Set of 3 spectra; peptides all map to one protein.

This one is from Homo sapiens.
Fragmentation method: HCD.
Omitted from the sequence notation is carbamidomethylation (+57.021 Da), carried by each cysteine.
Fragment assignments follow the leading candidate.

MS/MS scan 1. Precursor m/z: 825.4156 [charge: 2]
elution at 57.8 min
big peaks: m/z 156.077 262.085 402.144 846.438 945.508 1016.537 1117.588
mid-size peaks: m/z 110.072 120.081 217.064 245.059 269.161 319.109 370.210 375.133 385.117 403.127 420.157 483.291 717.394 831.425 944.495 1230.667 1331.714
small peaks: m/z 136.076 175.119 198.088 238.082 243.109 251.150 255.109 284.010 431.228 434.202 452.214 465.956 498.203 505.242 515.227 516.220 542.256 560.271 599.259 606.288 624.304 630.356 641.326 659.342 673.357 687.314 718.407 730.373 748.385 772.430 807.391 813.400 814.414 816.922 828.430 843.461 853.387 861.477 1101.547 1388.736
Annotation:
  156.077 y1+
  269.161 y2+
  370.210 y3+
  483.291 y4+
  630.356 y5+
  717.394 y6+
  846.438 y7+
  945.508 y8+
  1016.537 y9+
  1117.588 y10+
  1230.667 y11+
  1331.714 y12+
  1388.736 y13+
  262.085 b2+
  319.109 b3+
  420.157 b4+
  251.150 y2-H2O+
  828.430 y7-H2O+
  198.088 b2-CH4SO+
  245.059 b2-NH3+
  255.109 b3-CH4SO+
  402.144 b4-H2O+
  403.127 b4-NH3+
  515.227 b5-H2O+
  516.220 b5-NH3+
  641.326 b7-CH4SO+
  687.314 b7-H2O+
  110.072 immonium H
  120.081 immonium F
Match: M[Oxidation]NGTLTAVESFLTIH
P(correct): 99%
Not ruled out: none

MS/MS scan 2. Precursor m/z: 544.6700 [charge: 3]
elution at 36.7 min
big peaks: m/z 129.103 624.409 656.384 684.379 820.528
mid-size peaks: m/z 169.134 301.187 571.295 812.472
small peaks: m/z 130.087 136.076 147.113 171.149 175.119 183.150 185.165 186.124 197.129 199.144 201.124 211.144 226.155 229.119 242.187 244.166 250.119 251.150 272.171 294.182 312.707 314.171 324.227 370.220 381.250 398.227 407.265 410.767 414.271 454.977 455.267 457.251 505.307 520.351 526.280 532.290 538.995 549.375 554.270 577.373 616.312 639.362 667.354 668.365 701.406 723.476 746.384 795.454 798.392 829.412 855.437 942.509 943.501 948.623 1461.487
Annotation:
  147.113 y1+
  244.166 y2+
  301.187 y3+
  414.271 y4+
  624.409 y6+
  312.707 y6++
  723.476 y7+
  820.528 y8+
  410.767 y8++
  948.623 y9+
  370.220 b3+
  457.251 b4+
  571.295 b5+
  684.379 b6+
  812.472 b7+
  455.267 b8++
  129.103 y1-H2O+
  130.087 y1-NH3+
  226.155 y2-H2O+
  554.270 b5-NH3+
  667.354 b6-NH3+
  795.454 b7-NH3+
  398.227 b7-NH3++
  656.384 a6+
  538.995 precursor-NH3+++
  169.134 internal PV-CO
  183.150 internal PL-CO
  197.129 internal PV
  211.144 internal PL
  242.187 internal LK
  294.182 internal PVP
  324.227 internal PLI
  381.250 internal PLIG
  407.265 internal PVPL
  520.351 internal PVPLI
  577.373 internal PVPLIG
Match: RNVSNLKPVPLIGPK
P(correct): 99%
Not ruled out: none

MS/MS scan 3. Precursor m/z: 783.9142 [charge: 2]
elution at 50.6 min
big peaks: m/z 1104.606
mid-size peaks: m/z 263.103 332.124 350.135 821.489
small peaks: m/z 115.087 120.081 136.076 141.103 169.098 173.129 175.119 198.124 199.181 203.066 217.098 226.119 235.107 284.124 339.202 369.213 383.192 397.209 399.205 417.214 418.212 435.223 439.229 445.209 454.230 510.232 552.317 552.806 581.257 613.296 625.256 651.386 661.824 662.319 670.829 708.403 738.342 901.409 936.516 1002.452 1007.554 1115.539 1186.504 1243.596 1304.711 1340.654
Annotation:
  175.119 y1+
  439.229 y3+
  552.317 y4+
  651.386 y5+
  708.403 y6+
  821.489 y7+
  936.516 y8+
  1007.554 y9+
  1104.606 y10+
  552.806 y10++
  1304.711 y12+
  263.103 b2+
  350.135 b3+
  332.124 b3-H2O+
  445.209 b4-H2O+
  613.296 b6-H2O+
  235.107 a2+
  141.103 internal PA-CO
  169.098 internal PA
  203.066 internal DS
  284.124 internal PAD
  369.213 internal SIPA
  397.209 internal IPAD
  454.230 internal PADLG
  120.081 immonium F
  136.076 immonium Y
Match: FDSIPADLGVIYTR
P(correct): 99%
Not ruled out: none

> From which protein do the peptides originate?
Saccharopine dehydrogenase-like oxidoreductase (SCCPDH, Q8NBX0).

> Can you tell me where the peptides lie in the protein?
FDSIPADLGVIYTR (154-167), MNGTLTAVESFLTIH (170-184), RNVSNLKPVPLIGPK (214-228).

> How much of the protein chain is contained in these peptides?
Residues covered: 44; residues in the protein: 429; coverage: 10%.